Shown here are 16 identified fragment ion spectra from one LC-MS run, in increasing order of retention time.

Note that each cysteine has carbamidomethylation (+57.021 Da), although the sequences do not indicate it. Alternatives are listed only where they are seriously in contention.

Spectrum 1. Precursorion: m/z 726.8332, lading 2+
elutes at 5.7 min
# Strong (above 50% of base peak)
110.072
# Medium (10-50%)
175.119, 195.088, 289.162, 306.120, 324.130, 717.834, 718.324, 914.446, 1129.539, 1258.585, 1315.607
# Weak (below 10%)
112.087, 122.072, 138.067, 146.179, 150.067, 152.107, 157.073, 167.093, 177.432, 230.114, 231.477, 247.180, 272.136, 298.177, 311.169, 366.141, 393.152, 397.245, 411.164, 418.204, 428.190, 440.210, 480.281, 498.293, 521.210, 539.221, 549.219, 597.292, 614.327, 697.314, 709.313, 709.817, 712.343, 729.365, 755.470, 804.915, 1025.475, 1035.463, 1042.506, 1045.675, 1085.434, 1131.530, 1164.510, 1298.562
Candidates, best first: {"HGESQWNK(+68.03)ENR": "high, 99%"}
Formula: C61H89N21O21; Bond coverage: 9 of 10; Taxon: Escherichia coli; Residues whose order the peaks leave open: W6-N7
Labelled peaks: 110.072 -> immonium H, 112.087 -> immonium R-NH3, 167.093 -> a2, 175.119 -> y1, 195.088 -> b2, 272.136 -> y2-NH3, 289.162 -> y2, 306.120 -> b3-H2O, 311.169 -> internal NK(+68.03), 324.130 -> b3, 393.152 -> b4-H2O, 411.164 -> b4, 418.204 -> y3, 521.210 -> b5-H2O, 539.221 -> b5, 614.327 -> y4, 717.834 -> precursor-H2O^2+, 718.324 -> precursor-NH3^2+, 914.446 -> y6, 1025.475 -> y7-NH3, 1035.463 -> b8, 1042.506 -> y7, 1129.539 -> y8, 1164.510 -> b9, 1258.585 -> y9, 1315.607 -> y10

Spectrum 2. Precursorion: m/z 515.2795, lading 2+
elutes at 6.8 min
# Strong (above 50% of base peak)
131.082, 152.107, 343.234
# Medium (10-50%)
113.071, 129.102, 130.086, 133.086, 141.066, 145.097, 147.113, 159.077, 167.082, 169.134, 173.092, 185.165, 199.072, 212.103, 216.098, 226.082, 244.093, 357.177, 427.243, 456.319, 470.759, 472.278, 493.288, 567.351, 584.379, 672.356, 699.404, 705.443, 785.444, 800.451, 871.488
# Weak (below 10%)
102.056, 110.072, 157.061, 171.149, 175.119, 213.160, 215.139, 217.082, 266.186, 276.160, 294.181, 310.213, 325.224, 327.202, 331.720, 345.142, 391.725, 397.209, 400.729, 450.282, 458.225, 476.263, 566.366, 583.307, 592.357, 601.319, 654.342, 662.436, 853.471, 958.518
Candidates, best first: {"ASATDQLK(+68.03)K": "fairly high, 90%"}
Formula: C44H76N12O16; Bond coverage: 8 of 8; Taxon: Escherichia coli; Residues whose order the peaks leave open: none
Labelled peaks: 129.102 -> y1-H2O, 130.086 -> y1-NH3, 131.082 -> a2, 141.066 -> b2-H2O, 145.097 -> internal AT-CO, 147.113 -> y1, 159.077 -> b2, 173.092 -> internal AT, 199.072 -> internal TD-H2O, 212.103 -> b3-H2O, 216.098 -> internal DQ-CO, 217.082 -> internal TD, 244.093 -> internal DQ, 310.213 -> internal LK(+68.03), 325.224 -> y2-H2O, 343.234 -> y2, 345.142 -> internal TDQ, 357.177 -> internal DQL, 391.725 -> y6-H2O^2+, 400.729 -> y6^2+, 427.243 -> y7-H2O^2+, 456.319 -> y3, 458.225 -> internal TDQL, 470.759 -> y8-H2O^2+, 566.366 -> y4-H2O, 567.351 -> y4-NH3, 584.379 -> y4, 699.404 -> y5, 800.451 -> y6, 853.471 -> y7-H2O, 871.488 -> y7, 958.518 -> y8

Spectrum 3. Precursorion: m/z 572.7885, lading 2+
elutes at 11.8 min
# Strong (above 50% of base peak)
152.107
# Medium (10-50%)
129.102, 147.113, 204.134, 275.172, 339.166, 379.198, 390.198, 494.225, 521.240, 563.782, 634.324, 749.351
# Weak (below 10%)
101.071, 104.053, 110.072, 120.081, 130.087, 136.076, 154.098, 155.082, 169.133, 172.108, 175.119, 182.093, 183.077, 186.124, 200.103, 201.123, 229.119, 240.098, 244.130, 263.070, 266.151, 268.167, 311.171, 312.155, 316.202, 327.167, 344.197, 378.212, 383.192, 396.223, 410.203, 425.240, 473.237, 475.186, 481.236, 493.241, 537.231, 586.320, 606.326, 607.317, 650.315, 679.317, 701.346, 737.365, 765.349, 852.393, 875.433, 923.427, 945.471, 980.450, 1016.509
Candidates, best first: {"QAK(+68.03)DIMDAGK": "high, 99%"}
Formula: C48H81N13O17S; Bond coverage: 9 of 9; Taxon: Escherichia coli; Residues whose order the peaks leave open: none
Labelled peaks: 101.071 -> a1, 104.053 -> immonium M, 129.102 -> y1-H2O, 130.087 -> y1-NH3, 147.113 -> y1, 172.108 -> a2, 182.093 -> b2-H2O, 183.077 -> b2-NH3, 186.124 -> y2-H2O, 200.103 -> b2, 201.123 -> internal DI-CO, 204.134 -> y2, 229.119 -> internal DI, 268.167 -> internal AK(+68.03), 275.172 -> y3, 312.155 -> internal K(+68.03)D, 378.212 -> b3-H2O, 379.198 -> b3-NH3, 383.192 -> internal AK(+68.03)D, 390.198 -> y4, 396.223 -> b3, 425.240 -> internal K(+68.03)DI, 473.237 -> y8^2+, 475.186 -> internal DIMD, 493.241 -> b4-H2O, 494.225 -> b4-NH3, 521.240 -> y5, 563.782 -> precursor-H2O^2+, 606.326 -> b5-H2O, 634.324 -> y6, 737.365 -> b6-H2O, 749.351 -> y7, 852.393 -> b7-H2O, 923.427 -> b8-H2O, 945.471 -> y8, 980.450 -> b9-H2O, 1016.509 -> y9

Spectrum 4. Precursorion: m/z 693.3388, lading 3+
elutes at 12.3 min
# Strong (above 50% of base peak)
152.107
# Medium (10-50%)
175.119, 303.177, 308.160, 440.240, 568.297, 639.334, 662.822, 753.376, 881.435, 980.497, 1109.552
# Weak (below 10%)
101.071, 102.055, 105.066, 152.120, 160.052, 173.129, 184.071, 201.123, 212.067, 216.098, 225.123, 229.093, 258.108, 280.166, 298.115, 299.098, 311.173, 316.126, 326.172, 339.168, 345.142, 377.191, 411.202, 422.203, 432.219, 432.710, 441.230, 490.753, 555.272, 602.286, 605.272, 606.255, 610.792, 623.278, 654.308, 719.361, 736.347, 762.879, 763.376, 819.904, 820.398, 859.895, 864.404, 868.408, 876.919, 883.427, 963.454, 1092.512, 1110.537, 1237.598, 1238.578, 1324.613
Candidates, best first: {"EK(+68.03)NNSLSQEVQNAQHQR": "high, 99%"}
Formula: C84H136N30O32; Bond coverage: 14 of 16; Taxon: Escherichia coli; Residues whose order the peaks leave open: E1-K2
Labelled peaks: 101.071 -> immonium Q, 102.055 -> a1, 173.129 -> internal SL-CO, 175.119 -> y1, 201.123 -> internal SL, 216.098 -> internal SQ, 229.093 -> internal NN, 258.108 -> internal QE, 298.115 -> internal NNS-H2O, 303.177 -> y2, 308.160 -> b2-H2O, 311.173 -> internal K(+68.03)N, 316.126 -> internal NNS, 326.172 -> b2, 345.142 -> internal SQE, 377.191 -> y6^2+, 422.203 -> b3-H2O, 432.710 -> y7-NH3^2+, 440.240 -> y3, 490.753 -> y8^2+, 555.272 -> y9^2+, 568.297 -> y4, 610.792 -> y10-NH3^2+, 623.278 -> b5-H2O, 639.334 -> y5, 654.308 -> b11-H2O^2+, 662.822 -> y11^2+, 719.361 -> y12^2+, 736.347 -> y6-NH3, 753.376 -> y6, 762.879 -> y13^2+, 763.376 -> y13^2+ M+1, 819.904 -> b14^2+, 864.404 -> y7-NH3, 868.408 -> y15-NH3^2+, 876.919 -> y15^2+, 881.435 -> y7, 980.497 -> y8, 1092.512 -> y9-NH3, 1109.552 -> y9, 1237.598 -> y10, 1324.613 -> y11

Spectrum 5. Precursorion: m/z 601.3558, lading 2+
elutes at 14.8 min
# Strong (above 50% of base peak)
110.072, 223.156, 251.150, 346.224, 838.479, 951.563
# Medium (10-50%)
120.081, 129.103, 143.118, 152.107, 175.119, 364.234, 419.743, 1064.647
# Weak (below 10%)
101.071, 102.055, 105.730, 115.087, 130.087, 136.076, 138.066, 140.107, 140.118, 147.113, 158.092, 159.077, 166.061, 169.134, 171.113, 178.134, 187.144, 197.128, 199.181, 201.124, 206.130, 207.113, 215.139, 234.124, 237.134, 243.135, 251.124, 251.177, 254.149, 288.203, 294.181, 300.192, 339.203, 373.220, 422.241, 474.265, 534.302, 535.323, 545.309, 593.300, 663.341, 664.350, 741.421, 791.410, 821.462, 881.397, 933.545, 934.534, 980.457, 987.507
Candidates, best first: {"HLLPK(+68.03)QIER": "high, 99%"}
Formula: C55H92N16O14; Bond coverage: 6 of 8; Taxon: Escherichia coli; Residues whose order the peaks leave open: Q6-E8
Labelled peaks: 101.071 -> immonium Q, 102.055 -> immonium E, 110.072 -> immonium H, 158.092 -> y1-NH3, 175.119 -> y1, 215.139 -> internal IE-CO, 223.156 -> a2, 243.135 -> internal IE, 251.150 -> b2, 294.181 -> internal PK(+68.03), 346.224 -> b3-H2O, 364.234 -> b3, 419.743 -> y6^2+, 422.241 -> internal PK(+68.03)Q, 535.323 -> internal LPK(+68.03)Q, 545.309 -> y4, 741.421 -> y5, 838.479 -> y6, 933.545 -> y7-H2O, 934.534 -> y7-NH3, 951.563 -> y7, 1064.647 -> y8

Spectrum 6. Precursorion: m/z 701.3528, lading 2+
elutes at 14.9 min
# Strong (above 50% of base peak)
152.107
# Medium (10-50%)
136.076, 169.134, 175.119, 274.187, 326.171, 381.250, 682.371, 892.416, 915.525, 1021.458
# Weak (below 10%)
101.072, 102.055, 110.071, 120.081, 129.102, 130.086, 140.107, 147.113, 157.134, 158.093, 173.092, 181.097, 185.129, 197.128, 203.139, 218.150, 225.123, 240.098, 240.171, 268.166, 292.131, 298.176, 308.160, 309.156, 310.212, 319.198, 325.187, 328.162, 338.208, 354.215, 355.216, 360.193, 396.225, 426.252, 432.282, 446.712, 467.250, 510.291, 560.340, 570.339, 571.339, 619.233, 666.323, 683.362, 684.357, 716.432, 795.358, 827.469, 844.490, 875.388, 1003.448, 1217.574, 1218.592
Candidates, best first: {"ALK(+68.03)EPENYDVR": "high, 99%"}
Formula: C62H96N16O21; Bond coverage: 7 of 10; Taxon: Escherichia coli; Residues whose order the peaks leave open: A1-L2, N7-D9
Labelled peaks: 102.055 -> immonium E, 136.076 -> immonium Y, 157.134 -> a2, 158.093 -> y1-NH3, 175.119 -> y1, 185.129 -> b2, 274.187 -> y2, 381.250 -> b3, 446.712 -> y7^2+, 510.291 -> b4, 619.233 -> internal PENYD, 666.323 -> y5, 795.358 -> y6, 875.388 -> y7-NH3, 892.416 -> y7, 1003.448 -> y8-H2O, 1021.458 -> y8, 1217.574 -> y9

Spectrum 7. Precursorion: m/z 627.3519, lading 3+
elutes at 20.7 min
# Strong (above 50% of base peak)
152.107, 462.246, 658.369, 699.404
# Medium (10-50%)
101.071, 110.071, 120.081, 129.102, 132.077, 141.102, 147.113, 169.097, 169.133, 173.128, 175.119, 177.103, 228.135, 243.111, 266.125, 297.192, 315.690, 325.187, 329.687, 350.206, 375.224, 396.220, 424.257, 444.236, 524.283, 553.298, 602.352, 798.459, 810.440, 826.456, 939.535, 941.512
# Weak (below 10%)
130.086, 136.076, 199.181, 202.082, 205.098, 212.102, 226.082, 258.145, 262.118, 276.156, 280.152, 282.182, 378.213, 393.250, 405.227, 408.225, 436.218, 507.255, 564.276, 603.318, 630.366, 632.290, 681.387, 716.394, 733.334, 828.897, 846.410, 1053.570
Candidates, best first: {"HQK(+68.03)PVPALNQPGGIVEK": "high, 99%"}
Formula: C85H138N24O24; Bond coverage: 12 of 16; Taxon: Escherichia coli; Residues whose order the peaks leave open: H1-Q2, N9-Q10, G12-I14
Labelled peaks: 101.071 -> immonium Q, 110.071 -> immonium H, 129.102 -> y1-H2O, 130.086 -> y1-NH3, 141.102 -> internal PA-CO, 147.113 -> y1, 169.097 -> internal PA, 212.102 -> internal PGG, 228.135 -> internal LN, 258.145 -> y2-H2O, 266.125 -> b2, 276.156 -> y2, 280.152 -> b4^2+, 282.182 -> internal PAL, 297.192 -> internal QK(+68.03)-CO, 325.187 -> internal QK(+68.03), 329.687 -> b5^2+, 350.206 -> y7^2+, 375.224 -> y3, 378.213 -> b6^2+, 393.250 -> internal K(+68.03)PV, 405.227 -> y8-H2O^2+, 424.257 -> internal PGGIV, 444.236 -> b3-H2O, 462.246 -> b3, 524.283 -> internal PALNQ, 553.298 -> internal PGGIVE, 602.352 -> y6, 658.369 -> b5, 681.387 -> y7-H2O, 699.404 -> y7, 798.459 -> a7, 810.440 -> y8-NH3, 826.456 -> b7, 939.535 -> b8, 941.512 -> y9

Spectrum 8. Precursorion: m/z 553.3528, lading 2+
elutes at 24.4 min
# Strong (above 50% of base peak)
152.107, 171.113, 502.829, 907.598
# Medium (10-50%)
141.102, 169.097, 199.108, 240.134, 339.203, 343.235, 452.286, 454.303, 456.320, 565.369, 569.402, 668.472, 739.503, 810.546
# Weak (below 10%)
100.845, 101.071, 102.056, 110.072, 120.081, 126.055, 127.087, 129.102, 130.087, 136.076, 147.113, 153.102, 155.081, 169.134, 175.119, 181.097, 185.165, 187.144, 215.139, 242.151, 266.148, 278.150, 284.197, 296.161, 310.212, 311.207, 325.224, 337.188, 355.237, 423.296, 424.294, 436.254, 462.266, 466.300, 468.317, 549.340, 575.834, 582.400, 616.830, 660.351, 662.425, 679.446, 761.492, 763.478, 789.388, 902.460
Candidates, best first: {"TPPAAVLLK(+68.03)K": "high, 99%"}
Formula: C53H92N12O13; Bond coverage: 9 of 9; Taxon: Escherichia coli; Residues whose order the peaks leave open: none
Labelled peaks: 129.102 -> y1-H2O, 130.087 -> y1-NH3, 141.102 -> internal PA-CO, 147.113 -> y1, 169.097 -> internal PA, 171.113 -> a2, 181.097 -> b2-H2O, 199.108 -> b2, 240.134 -> internal PAA, 242.151 -> internal AAV, 266.148 -> internal PPA, 278.150 -> b3-H2O, 284.197 -> internal AVL, 296.161 -> b3, 310.212 -> internal LK(+68.03), 325.224 -> y2-H2O, 337.188 -> internal PPAA, 339.203 -> internal PAAV, 343.235 -> y2, 355.237 -> internal AAVL, 423.296 -> internal LLK(+68.03), 436.254 -> internal PPAAV, 452.286 -> internal PAAVL, 454.303 -> y8^2+, 456.320 -> y3, 502.829 -> y9^2+, 549.340 -> internal PPAAVL, 565.369 -> internal PAAVLL, 569.402 -> y4, 668.472 -> y5, 739.503 -> y6, 763.478 -> b8, 810.546 -> y7, 907.598 -> y8

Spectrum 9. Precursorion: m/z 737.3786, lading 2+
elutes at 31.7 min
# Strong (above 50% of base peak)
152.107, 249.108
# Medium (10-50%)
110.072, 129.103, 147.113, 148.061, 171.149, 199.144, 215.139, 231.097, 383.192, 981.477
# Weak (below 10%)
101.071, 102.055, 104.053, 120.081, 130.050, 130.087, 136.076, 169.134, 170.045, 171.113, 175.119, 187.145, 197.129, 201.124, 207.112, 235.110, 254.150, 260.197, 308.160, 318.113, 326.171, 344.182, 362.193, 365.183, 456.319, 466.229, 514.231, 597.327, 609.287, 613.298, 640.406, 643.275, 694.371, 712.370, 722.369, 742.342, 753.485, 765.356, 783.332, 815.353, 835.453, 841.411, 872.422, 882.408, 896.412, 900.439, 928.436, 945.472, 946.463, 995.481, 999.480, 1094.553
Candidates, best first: {"VVMGEK(+68.03)EGTLITE": "high, 99%"}
Formula: C64H108N14O23S; Bond coverage: 7 of 12; Taxon: Escherichia coli; Residues whose order the peaks leave open: M3-K6, G8-T9
Labelled peaks: 102.055 -> immonium E, 104.053 -> immonium M, 130.050 -> y1-H2O, 148.061 -> y1, 171.149 -> a2, 187.145 -> internal TL-CO, 197.129 -> internal TL-H2O, 199.144 -> b2, 215.139 -> internal TL, 231.097 -> y2-H2O, 249.108 -> y2, 308.160 -> internal EK(+68.03)-H2O, 318.113 -> internal MGE, 326.171 -> internal EK(+68.03), 344.182 -> y3-H2O, 362.193 -> y3, 365.183 -> internal GEK(+68.03)-H2O, 383.192 -> internal GEK(+68.03), 514.231 -> internal MGEK(+68.03), 712.370 -> b6, 841.411 -> b7, 981.477 -> b9-H2O, 999.480 -> b9, 1094.553 -> b10-H2O

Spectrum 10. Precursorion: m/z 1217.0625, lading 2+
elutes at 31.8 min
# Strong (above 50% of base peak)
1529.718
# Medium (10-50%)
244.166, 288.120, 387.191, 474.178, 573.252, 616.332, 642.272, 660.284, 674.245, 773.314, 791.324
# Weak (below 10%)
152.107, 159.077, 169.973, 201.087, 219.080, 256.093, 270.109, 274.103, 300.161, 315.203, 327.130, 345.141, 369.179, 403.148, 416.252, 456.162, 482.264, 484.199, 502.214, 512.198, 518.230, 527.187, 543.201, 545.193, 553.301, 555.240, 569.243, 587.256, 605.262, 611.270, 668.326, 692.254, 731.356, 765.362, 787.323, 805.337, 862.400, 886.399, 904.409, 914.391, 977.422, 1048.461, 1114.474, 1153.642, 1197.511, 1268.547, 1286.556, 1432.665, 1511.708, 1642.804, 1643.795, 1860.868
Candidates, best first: {"ADSAEVSMIPSTK(+68.03)ADMDAETAPK": "high, 99%"}
Formula: C101H165N25O40S2; Bond coverage: 15 of 22; Taxon: Escherichia coli; Residues whose order the peaks leave open: A1-S3, E5-V6, S11-K13, A18-E19, P22-K23
Labelled peaks: 159.077 -> a2, 201.087 -> internal AE, 219.080 -> internal SM, 244.166 -> y2, 256.093 -> b3-H2O, 270.109 -> internal SAE-H2O, 274.103 -> b3, 288.120 -> internal SAE, 315.203 -> y3, 327.130 -> b4-H2O, 345.141 -> b4, 387.191 -> internal SAEV, 403.148 -> internal DSAE, 416.252 -> y4, 482.264 -> internal PSTK(+68.03), 553.301 -> internal PSTK(+68.03)A, 555.240 -> b6-H2O, 573.252 -> b6, 616.332 -> y6, 642.272 -> b7-H2O, 660.284 -> b7, 668.326 -> internal PSTK(+68.03)AD, 731.356 -> y7, 765.362 -> y14^2+, 773.314 -> b8-H2O, 791.324 -> b8, 862.400 -> y8, 886.399 -> b9-H2O, 904.409 -> b9, 977.422 -> y9, 1048.461 -> y10, 1432.665 -> y13, 1511.708 -> y14-H2O, 1529.718 -> y14, 1642.804 -> y15, 1643.795 -> y15 M+1, 1860.868 -> y17

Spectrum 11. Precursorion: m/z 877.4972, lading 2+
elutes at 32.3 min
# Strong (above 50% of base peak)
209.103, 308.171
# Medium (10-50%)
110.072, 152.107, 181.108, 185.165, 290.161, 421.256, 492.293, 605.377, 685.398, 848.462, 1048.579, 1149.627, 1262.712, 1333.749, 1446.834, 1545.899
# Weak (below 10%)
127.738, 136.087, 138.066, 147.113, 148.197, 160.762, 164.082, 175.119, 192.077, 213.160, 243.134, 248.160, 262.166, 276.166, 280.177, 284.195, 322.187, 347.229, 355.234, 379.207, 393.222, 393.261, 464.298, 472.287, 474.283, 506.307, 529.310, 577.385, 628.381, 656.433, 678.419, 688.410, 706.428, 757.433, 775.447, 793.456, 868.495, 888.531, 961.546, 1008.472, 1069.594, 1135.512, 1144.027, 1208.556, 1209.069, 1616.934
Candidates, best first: {"HAVIALTSIYGVGK(+68.03)TR": "fairly high, 90%"}
Formula: C80H132N22O22; Bond coverage: 15 of 15; Taxon: Escherichia coli; Residues whose order the peaks leave open: none
Labelled peaks: 110.072 -> immonium H, 175.119 -> y1, 181.108 -> a2, 185.165 -> internal VI-CO, 209.103 -> b2, 213.160 -> internal VI, 276.166 -> y2, 280.177 -> a3, 284.195 -> internal AVI, 290.161 -> b3-H2O, 308.171 -> b3, 355.234 -> internal AVIA, 393.261 -> a4, 421.256 -> b4, 464.298 -> a5, 472.287 -> y3, 474.283 -> b5-H2O, 492.293 -> b5, 529.310 -> y4, 577.385 -> a6, 605.377 -> b6, 628.381 -> y5, 685.398 -> y6, 688.410 -> b7-H2O, 706.428 -> b7, 775.447 -> b8-H2O, 793.456 -> b8, 848.462 -> y7, 868.495 -> precursor-H2O^2+, 888.531 -> b9-H2O, 961.546 -> y8, 1048.579 -> y9, 1149.627 -> y10, 1262.712 -> y11, 1333.749 -> y12, 1446.834 -> y13, 1545.899 -> y14, 1616.934 -> y15

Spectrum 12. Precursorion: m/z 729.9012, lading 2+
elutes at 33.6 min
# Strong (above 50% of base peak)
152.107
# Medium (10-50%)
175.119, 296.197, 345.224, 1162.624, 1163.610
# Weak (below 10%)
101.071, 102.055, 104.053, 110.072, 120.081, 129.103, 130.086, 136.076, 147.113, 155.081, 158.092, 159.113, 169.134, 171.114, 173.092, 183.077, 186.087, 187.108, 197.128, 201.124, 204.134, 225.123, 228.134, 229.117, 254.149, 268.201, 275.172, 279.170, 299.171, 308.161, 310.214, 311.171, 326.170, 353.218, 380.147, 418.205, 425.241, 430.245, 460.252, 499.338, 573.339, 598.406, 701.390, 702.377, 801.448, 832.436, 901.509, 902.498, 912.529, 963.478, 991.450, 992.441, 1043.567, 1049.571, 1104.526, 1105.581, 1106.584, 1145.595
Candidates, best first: {"SVIK(+68.03)MTDLDLAGK": "fairly high, 90%"}
Formula: C64H111N15O21S; Bond coverage: 6 of 12; Taxon: Escherichia coli; Residues whose order the peaks leave open: S1-V2, I3-K4, T6-L10
Labelled peaks: 104.053 -> immonium M, 129.103 -> y1-H2O, 130.086 -> y1-NH3, 147.113 -> y1, 159.113 -> a2, 187.108 -> b2, 204.134 -> y2, 275.172 -> y3, 832.436 -> y8, 963.478 -> y9

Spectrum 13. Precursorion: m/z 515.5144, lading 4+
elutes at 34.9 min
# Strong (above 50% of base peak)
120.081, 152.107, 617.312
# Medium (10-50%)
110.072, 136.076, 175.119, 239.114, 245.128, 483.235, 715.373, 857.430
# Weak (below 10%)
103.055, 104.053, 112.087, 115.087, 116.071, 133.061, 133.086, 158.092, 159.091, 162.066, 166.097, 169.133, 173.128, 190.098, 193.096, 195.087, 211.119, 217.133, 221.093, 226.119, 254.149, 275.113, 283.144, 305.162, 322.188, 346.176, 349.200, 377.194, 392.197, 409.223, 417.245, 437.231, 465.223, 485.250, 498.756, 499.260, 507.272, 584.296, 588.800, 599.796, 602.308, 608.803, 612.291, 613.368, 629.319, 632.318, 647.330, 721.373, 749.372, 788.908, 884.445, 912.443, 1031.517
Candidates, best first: {"HTPFFK(+68.03)GYRPQFYFR": "high, 99%"}
Formula: C103H135N25O21; Bond coverage: 11 of 14; Taxon: Escherichia coli; Residues whose order the peaks leave open: H1-T2, P3-F4, P10-Q11
Labelled peaks: 110.072 -> immonium H, 112.087 -> immonium R-NH3, 120.081 -> immonium F, 136.076 -> immonium Y, 158.092 -> y1-NH3, 175.119 -> y1, 193.096 -> internal GY-CO, 211.119 -> a2, 217.133 -> internal PF-CO, 221.093 -> internal GY, 226.119 -> internal PQ, 239.114 -> b2, 245.128 -> internal PF, 254.149 -> internal K(+68.03)G, 305.162 -> y2-NH3, 322.188 -> y2, 346.176 -> internal TPF, 377.194 -> internal GYR, 392.197 -> internal PFF, 465.223 -> b4-H2O, 483.235 -> b4, 485.250 -> y3, 498.756 -> y7-NH3^2+, 499.260 -> y7-NH3^2+ M+1, 507.272 -> y7^2+, 588.800 -> y8^2+, 608.803 -> y9-NH3^2+, 612.291 -> b5-H2O, 617.312 -> y9^2+, 632.318 -> y4, 715.373 -> y10^2+, 788.908 -> y11^2+, 857.430 -> y6

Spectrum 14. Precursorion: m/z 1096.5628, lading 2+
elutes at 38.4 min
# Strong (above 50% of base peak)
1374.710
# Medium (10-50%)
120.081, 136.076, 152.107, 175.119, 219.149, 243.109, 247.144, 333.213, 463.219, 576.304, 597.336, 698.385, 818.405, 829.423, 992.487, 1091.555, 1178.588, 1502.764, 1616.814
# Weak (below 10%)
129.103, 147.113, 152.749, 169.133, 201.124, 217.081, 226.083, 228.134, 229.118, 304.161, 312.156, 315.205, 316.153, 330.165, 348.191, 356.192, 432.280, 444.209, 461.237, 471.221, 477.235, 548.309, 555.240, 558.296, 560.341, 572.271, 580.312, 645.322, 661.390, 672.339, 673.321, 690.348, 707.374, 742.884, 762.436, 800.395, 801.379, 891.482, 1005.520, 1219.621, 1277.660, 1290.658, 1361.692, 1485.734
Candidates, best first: {"FVTDLNQPVSVYMTPK(+68.03)ER": "fairly high, 90%"}
Formula: C99H154N24O30S; Bond coverage: 15 of 17; Taxon: Escherichia coli; Residues whose order the peaks leave open: F1-V2, P15-K16
Labelled peaks: 120.081 -> immonium F, 136.076 -> immonium Y, 175.119 -> y1, 201.124 -> internal VT, 217.081 -> internal TD, 219.149 -> a2, 228.134 -> internal LN, 229.118 -> internal DL, 243.109 -> internal NQ, 247.144 -> b2, 304.161 -> y2, 312.156 -> internal TDL-H2O, 316.153 -> internal VTD, 330.165 -> internal TDL, 348.191 -> b3, 356.192 -> internal LNQ, 444.209 -> internal TDLN, 463.219 -> b4, 471.221 -> internal DLNQ, 548.309 -> a5, 558.296 -> b5-H2O, 576.304 -> b5, 580.312 -> y4-NH3, 597.336 -> y4, 672.339 -> b6-H2O, 673.321 -> b6-NH3, 690.348 -> b6, 698.385 -> y5, 742.884 -> y12-H2O^2+, 800.395 -> b7-H2O, 801.379 -> b7-NH3, 818.405 -> b7, 829.423 -> y6, 992.487 -> y7, 1091.555 -> y8, 1178.588 -> y9, 1277.660 -> y10, 1374.710 -> y11, 1485.734 -> y12-NH3, 1502.764 -> y12, 1616.814 -> y13

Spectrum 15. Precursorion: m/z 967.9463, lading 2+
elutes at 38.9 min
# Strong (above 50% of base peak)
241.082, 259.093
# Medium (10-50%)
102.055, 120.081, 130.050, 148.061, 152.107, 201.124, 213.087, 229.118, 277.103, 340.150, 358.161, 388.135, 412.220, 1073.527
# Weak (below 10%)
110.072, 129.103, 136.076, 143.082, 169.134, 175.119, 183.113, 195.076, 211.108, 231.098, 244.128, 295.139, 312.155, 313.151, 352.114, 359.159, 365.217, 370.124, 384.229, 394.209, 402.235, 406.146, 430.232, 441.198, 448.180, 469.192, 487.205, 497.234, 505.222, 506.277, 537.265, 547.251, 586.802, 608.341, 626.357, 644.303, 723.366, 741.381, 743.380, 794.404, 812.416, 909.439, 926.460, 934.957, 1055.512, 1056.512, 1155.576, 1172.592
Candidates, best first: {"AATSVK(+68.03)DANFVEEVEEE": "high, 99%"}
Formula: C83H127N19O34; Bond coverage: 12 of 16; Taxon: Escherichia coli; Residues whose order the peaks leave open: S4-V5, E12-V14
Labelled peaks: 102.055 -> immonium E, 120.081 -> immonium F, 130.050 -> y1-H2O, 143.082 -> b2, 148.061 -> y1, 201.124 -> internal VE-CO, 211.108 -> internal VE-H2O, 229.118 -> internal VE, 244.128 -> b3, 259.093 -> y2-H2O, 277.103 -> y2, 312.155 -> internal K(+68.03)D, 313.151 -> b4-H2O, 340.150 -> internal VEE-H2O, 358.161 -> internal VEE, 388.135 -> y3-H2O, 402.235 -> a5, 406.146 -> y3, 412.220 -> b5-H2O, 430.232 -> b5, 448.180 -> internal DANF, 487.205 -> y4-H2O, 497.234 -> internal K(+68.03)DAN, 537.265 -> b10^2+, 586.802 -> b11^2+, 608.341 -> b6-H2O, 626.357 -> b6, 723.366 -> b7-H2O, 741.381 -> b7, 794.404 -> b8-H2O, 812.416 -> b8, 909.439 -> b9-NH3, 926.460 -> b9, 1055.512 -> b10-H2O, 1073.527 -> b10, 1155.576 -> b11-NH3, 1172.592 -> b11

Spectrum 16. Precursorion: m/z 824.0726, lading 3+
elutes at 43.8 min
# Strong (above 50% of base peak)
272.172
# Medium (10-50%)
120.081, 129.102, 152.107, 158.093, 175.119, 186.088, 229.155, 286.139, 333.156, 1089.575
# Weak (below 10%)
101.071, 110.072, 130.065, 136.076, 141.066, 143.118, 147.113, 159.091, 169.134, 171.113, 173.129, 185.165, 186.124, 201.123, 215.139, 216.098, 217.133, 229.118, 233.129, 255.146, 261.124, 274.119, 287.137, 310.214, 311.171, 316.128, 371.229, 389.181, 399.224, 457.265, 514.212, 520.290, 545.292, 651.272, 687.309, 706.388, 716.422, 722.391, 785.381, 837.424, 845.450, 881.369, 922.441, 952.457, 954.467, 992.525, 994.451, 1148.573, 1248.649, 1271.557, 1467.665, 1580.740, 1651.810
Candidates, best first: {"NAFSQALK(+68.03)NYLTEHPEATDPR": "fairly high, 90%"}
Formula: C109H164N30O36; Bond coverage: 6 of 20; Taxon: Escherichia coli; Residues whose order the peaks leave open: N1-A2, S4-E13, P15-D19
Labelled peaks: 101.071 -> immonium Q, 110.072 -> immonium H, 120.081 -> immonium F, 136.076 -> immonium Y, 158.093 -> a2, 175.119 -> y1, 186.088 -> b2, 215.139 -> internal LT, 216.098 -> internal SQ, 255.146 -> y2-NH3, 272.172 -> y2, 287.137 -> internal SQA, 310.214 -> internal LK(+68.03), 311.171 -> internal K(+68.03)N, 316.128 -> b3-NH3, 333.156 -> b3, 514.212 -> internal PEATD, 785.381 -> y7, 922.441 -> y8

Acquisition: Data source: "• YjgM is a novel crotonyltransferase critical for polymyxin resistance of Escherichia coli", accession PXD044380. organism=Escherichia coli. Sample details: material: whole-cell protein; genotype: wild type; extract: crotonyl-lysine peptide enrichment. Digestion of the proteins employed trypsin. Run on Q Exactive, fragmented with HCD.